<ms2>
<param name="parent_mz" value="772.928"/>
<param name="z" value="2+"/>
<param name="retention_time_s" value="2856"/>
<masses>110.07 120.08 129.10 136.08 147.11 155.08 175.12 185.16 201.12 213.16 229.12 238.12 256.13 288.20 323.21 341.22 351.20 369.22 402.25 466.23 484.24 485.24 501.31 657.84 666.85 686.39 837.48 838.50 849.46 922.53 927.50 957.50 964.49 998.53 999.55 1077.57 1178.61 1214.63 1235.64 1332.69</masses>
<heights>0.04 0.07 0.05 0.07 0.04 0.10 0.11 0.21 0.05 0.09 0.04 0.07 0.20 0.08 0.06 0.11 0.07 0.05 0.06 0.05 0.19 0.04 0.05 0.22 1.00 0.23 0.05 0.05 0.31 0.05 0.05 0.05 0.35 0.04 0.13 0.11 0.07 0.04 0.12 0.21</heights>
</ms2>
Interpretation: VIPGTIDYGQVNIR [very high, 99%]
Modified residues: none | Molecular formula: C69H113N19O21 | Calculated mass: 1543.8358 Da | Backbone bonds with an ion: 11 of 13 | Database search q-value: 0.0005 | From protein: KASH domain-containing protein (PSYICH_LOCUS12718, A0A9P0D983)
Peaks accounted for: imm(Y) 136.08; internal PG 155.08; y1 175.12; a2 185.16; internal ID-CO 201.12; b2 213.16; internal ID 229.12; internal PGT-H2O 238.12; internal PGT 256.13; y2 288.20; internal IPGT 369.22; y3 402.25; internal PGTID 484.24; y4 501.31; y12-H2O++ 657.84; y12++ 666.85; y6 686.39; y7 849.46; y8 964.49; y9 1077.57; y10 1178.61; y11 1235.64; y12 1332.69

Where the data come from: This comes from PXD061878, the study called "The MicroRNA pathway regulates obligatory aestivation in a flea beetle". Biological source: Psylliodes chrysocephalus. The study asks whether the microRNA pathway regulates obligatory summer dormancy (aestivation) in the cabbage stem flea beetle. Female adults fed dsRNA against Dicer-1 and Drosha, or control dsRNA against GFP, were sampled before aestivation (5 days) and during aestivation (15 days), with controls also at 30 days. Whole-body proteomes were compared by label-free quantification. Sample conditions: material: whole body, adult females (pool of 4). Cleaved with trypsin. Acquisition details: instrument Q Exactive, fragmentation HCD.